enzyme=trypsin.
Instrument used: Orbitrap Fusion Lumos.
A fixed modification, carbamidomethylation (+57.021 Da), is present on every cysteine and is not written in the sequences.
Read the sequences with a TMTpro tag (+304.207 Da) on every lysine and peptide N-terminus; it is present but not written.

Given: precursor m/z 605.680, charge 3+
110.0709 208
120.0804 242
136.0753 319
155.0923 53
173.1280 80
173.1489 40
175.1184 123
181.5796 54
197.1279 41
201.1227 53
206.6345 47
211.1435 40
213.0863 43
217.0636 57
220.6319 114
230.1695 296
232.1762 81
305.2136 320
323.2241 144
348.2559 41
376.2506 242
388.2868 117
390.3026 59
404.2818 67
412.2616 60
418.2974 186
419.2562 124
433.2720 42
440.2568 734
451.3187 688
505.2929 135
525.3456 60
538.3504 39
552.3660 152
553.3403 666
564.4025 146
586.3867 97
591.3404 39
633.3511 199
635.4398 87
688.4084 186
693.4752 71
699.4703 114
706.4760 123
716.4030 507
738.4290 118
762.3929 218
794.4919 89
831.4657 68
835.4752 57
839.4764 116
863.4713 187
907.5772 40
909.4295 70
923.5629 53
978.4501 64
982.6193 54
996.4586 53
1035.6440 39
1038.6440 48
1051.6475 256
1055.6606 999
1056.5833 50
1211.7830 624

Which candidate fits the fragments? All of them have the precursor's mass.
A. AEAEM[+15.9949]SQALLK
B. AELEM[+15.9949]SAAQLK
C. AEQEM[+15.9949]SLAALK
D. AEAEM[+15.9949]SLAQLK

The peptide is AEQEM[+15.9949]SLAALK (C). Totals of matched b and y ions: 4 for A, 4 for B, 10 for C and 4 for D.

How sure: secure, 99%
Ions assigned:
| m/z | ion |
|---|---|
| 451.3187 | y1+ |
| 564.4025 | y2+ |
| 635.4398 | y3+ |
| 706.4760 | y4+ |
| 376.2506 | b1+ |
| 505.2929 | b2+ |
| 633.3511 | b3+ |
| 762.3929 | b4+ |
| 909.4295 | b5+ |
| 996.4586 | b6+ |
| 978.4501 | b6-H2O+ |
| 348.2559 | a1+ |
| 305.2136 | intact tag |